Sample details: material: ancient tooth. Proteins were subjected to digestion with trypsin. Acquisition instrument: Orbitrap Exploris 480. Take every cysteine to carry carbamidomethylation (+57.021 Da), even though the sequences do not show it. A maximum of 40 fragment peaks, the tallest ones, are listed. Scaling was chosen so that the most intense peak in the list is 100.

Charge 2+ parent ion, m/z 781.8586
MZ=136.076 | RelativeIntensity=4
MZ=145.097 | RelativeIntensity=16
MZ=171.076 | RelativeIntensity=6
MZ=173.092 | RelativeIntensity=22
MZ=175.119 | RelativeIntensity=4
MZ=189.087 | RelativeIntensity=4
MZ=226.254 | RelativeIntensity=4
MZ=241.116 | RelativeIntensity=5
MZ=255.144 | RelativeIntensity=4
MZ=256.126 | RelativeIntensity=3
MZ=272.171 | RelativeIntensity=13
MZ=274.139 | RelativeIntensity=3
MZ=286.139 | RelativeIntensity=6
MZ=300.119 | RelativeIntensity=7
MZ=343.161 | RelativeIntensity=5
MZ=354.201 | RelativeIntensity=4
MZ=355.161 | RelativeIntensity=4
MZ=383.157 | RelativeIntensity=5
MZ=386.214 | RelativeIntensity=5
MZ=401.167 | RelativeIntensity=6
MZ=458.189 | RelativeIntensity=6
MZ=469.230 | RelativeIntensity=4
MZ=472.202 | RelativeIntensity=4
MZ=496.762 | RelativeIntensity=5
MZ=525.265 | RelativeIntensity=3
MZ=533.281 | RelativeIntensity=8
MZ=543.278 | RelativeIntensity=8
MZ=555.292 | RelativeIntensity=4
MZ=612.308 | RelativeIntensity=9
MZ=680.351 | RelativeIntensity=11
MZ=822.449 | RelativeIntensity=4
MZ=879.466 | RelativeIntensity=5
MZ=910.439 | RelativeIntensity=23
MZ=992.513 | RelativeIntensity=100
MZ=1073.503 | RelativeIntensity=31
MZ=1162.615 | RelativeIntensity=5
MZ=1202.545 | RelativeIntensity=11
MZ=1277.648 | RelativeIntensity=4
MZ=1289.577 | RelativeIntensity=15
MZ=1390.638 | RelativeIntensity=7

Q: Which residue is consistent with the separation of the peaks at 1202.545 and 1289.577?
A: gap=87.032; residue=serine (S); residue mass=87.032

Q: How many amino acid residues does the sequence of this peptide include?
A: The peptide has 13 residues.

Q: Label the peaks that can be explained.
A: 136.076 is imm Y | 145.097 is a2 | 171.076 is int TS-H2O | 173.092 is b2 | 175.119 is y1 | 189.087 is int TS | 255.144 is y2-NH3 | 256.126 is b3-H2O | 272.171 is y2 | 274.139 is b3 | 343.161 is b4-H2O | 386.214 is y3 | 472.202 is b5-H2O | 533.281 is y4 | 680.351 is y5 | 910.439 is y7 | 1073.503 is y8 | 1202.545 is y9 | 1289.577 is y10

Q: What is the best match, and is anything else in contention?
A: TATSEYQ[Deamidated]TFFNPR (confident)

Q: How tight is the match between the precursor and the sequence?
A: Taking 781.8597 as the calculated m/z, the error equals -1.4 ppm.

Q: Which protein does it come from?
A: Prothrombin (F2, P00734), residues 315 to 327.

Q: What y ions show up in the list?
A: y1, y2, y3, y4, y5, y7, y8, y9 and y10.

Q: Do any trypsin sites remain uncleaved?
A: No missed sites.